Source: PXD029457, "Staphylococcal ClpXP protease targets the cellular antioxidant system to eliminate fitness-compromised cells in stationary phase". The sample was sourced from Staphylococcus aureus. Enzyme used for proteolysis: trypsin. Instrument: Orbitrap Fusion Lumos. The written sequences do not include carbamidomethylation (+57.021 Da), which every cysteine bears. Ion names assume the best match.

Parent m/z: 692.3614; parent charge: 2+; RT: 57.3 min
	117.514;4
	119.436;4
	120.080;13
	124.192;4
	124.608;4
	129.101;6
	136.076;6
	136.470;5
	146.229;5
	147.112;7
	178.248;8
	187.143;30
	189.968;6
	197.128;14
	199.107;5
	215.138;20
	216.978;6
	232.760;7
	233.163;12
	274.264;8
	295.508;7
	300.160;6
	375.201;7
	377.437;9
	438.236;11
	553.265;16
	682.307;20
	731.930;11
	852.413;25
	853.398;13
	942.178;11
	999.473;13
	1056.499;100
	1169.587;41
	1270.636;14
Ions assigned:
| m/z | ion |
|---|---|
| 120.080 | imm. F |
| 129.101 | y1-H2O+ |
| 136.076 | imm. Y |
| 147.112 | y1+ |
| 187.143 | a2+ |
| 197.128 | b2-H2O+ |
| 215.138 | b2+ |
| 375.201 | int GFK(ac) |
| 438.236 | y3+ |
| 553.265 | y4+ |
| 682.307 | y5+ |
| 852.413 | y6+ |
| 999.473 | y7+ |
| 1056.499 | y8+ |
| 1169.587 | y9+ |
| 1270.636 | y10+ |
What it could be:
- ITLGFK(ac)EDQYK (good)
Calculated monoisotopic mass: 1382.7082 Da; Precursor mass error: +0.0 ppm; Matched intensity: 72%